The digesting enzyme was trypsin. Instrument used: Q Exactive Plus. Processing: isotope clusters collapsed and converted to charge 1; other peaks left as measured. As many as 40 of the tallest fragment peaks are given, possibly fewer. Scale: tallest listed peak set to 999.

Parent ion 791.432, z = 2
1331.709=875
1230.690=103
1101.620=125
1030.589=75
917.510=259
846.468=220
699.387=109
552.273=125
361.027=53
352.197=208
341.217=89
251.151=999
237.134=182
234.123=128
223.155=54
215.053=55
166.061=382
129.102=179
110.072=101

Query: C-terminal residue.
Lysine, K.

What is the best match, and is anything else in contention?
- LHTEALAFMARPPK (0.99)

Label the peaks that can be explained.
ion	m/z
imm. H	110.072
y1-H2O	129.102
a2	223.155
b2	251.151
y3	341.217
b3	352.197
b5	552.273
y6	699.387
y7	846.468
y8	917.510
y9	1030.589
y10	1101.620
y11	1230.690
y12	1331.709